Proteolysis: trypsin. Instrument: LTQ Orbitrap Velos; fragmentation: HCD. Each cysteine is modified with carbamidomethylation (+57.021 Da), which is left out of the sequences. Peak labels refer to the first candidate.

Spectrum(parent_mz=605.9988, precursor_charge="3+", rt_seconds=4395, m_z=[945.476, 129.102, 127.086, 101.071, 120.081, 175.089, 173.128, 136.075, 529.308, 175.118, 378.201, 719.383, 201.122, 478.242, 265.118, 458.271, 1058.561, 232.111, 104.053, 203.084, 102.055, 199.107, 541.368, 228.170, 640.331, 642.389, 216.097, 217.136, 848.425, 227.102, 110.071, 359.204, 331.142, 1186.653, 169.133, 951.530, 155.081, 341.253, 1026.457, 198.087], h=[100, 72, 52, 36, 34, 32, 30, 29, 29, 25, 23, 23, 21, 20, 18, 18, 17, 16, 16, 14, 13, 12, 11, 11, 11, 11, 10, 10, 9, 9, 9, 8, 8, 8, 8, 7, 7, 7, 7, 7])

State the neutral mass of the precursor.
Applying (m/z − 1.00728) × 3 yields 1814.975 Da.

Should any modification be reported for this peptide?
None.

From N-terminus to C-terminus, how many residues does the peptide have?
It contains 16 residues.

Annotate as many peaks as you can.
y1 +R = 175.118; y4 +ATM = 478.242; y6 +IQ = 719.383; y7 +E = 848.425; y8 +P = 945.476; y9 +I = 1058.561; y10 +K = 1186.653; b2 +AM = 203.084; b3 +Q = 331.142; b9-17 = 951.530; a2 = 175.089; LVK internal = 341.253; PEIQAT internal = 640.331; Q immonium = 101.071; E immonium = 102.055; M immonium = 104.053

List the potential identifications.
* AMQSLVKIPEIQATMR (99%)